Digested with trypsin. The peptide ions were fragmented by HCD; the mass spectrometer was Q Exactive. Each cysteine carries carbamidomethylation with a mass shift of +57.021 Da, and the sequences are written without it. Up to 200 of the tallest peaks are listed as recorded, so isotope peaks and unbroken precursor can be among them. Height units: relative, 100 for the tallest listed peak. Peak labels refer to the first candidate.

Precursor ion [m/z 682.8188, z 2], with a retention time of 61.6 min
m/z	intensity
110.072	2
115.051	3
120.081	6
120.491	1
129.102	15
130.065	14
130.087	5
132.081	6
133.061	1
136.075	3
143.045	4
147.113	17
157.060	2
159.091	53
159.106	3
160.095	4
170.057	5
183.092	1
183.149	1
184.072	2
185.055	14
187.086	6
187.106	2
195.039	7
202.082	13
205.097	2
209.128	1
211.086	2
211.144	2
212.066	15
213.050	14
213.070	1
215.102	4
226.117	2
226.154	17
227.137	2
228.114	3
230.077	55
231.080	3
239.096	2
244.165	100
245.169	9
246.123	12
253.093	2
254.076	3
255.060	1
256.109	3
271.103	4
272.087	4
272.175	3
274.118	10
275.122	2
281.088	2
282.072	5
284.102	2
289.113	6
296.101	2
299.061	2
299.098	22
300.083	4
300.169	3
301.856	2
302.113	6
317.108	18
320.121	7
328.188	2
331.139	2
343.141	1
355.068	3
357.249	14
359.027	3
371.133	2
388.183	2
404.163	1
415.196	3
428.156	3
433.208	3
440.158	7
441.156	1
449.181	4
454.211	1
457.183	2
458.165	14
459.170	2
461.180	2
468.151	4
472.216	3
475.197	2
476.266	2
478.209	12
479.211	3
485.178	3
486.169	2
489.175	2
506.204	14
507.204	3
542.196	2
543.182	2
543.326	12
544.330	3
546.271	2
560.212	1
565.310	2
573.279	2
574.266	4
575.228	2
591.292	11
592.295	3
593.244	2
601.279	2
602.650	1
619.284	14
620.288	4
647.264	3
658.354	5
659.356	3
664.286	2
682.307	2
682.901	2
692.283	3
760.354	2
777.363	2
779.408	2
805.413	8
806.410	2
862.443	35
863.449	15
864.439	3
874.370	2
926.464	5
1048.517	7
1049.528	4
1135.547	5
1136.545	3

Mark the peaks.
244.165 y2; 230.077 b2; 159.091 immonium W; 862.443 y7; 299.098 b3-H2O; 317.108 b3; 226.154 y2-H2O; 147.113 y1; 863.449 y7 isotope; 212.066 b2-H2O; 129.102 y1-H2O; 506.204 WGFD internal; 213.050 b2-NH3; 357.249 y3; 202.082 a2; 246.123 SW-CO internal; 543.326 y4; 478.209 SWGF internal; 274.118 SW internal; 245.169 y2 isotope; 320.121 GFD internal; 1048.517 y8; 302.113 DW internal; 120.081 immonium F; 289.113 a3; 658.354 y5; 1135.547 y9; 130.087 y1-NH3; 449.181 FDW internal; 300.083 b3-NH3; 160.095 immonium W isotope; 1049.528 y8 isotope; 231.080 b2 isotope; 415.196 DWL internal; 1136.545 y9 isotope; 507.204 WGFD internal isotope; 485.178 b4-H2O; 272.175 WL-CO internal; 659.356 y5 isotope; 256.109 SW-H2O internal; 300.169 WL internal; 544.330 y4 isotope; 479.211 SWGF internal isotope; 205.097 GF internal; 543.182 b5-NH3; 542.196 b5-H2O; 275.122 SW internal isotope; 211.144 LP internal; 227.137 y2-NH3; 331.139 SWG internal; 560.212 b5; 183.149 LP-CO internal; 213.070 b2-H2O isotope

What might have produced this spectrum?
DNSWGFDWLPK - confident, 99%

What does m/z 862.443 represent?
m/z 862.443 is due to y7, that is, the last 7 residues (GFDWLPK), charge 1+.

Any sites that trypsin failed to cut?
Count: 0.